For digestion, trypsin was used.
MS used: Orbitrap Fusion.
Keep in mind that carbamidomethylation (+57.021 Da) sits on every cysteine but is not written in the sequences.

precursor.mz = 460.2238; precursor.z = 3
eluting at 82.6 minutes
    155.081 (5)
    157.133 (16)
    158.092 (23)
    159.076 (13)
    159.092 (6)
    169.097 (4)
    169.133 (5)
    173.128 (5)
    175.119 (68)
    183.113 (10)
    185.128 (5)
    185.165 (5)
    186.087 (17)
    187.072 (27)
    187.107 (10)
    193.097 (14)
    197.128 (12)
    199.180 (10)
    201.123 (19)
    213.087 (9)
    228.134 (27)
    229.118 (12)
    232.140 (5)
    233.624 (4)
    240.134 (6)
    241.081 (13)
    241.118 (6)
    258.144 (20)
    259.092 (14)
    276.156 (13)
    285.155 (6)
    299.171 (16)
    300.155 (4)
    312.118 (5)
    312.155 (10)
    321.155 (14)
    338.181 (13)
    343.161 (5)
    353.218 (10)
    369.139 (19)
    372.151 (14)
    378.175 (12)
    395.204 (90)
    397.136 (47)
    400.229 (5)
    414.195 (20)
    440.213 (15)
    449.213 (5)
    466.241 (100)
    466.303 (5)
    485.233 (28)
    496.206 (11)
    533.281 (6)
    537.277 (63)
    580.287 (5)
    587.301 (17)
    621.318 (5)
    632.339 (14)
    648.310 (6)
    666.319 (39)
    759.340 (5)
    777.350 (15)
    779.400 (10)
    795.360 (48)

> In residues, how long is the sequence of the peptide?
13 amino acid residues.

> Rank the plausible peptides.
ADLNAVEEAAGYR
Estimated probability: 99%

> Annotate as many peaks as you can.
y1-NH3 158.09, a2 159.08, y1 175.12, int(NA) 186.09, b2 187.07, int(DL-CO) 201.12, int(LN) 228.13, int(DL) 229.12, y4++ 233.62, int(EE-H2O) 241.08, int(EE) 259.09, int(NAV) 285.16, int(LNA) 299.17, b3 300.16, y2-NH3 321.16, y2 338.18, int(DLN) 343.16, y3-NH3 378.18, y3 395.20, b4 414.20, y4-NH3 449.21, y4 466.24, b5 485.23, y5 537.28, y6-H2O 648.31, y6 666.32, y7-H2O 777.35, y7 795.36

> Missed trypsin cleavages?
Missed sites: 0.

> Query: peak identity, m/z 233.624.
The ion y4++ gives the peak at m/z 233.624; it corresponds to the last 4 residues (AGYR), charge 2+.

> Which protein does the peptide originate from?
Chromosome partitioning protein parB (parB, Q5LWG0, Ruegeria pomeroyi), residues 130 to 142.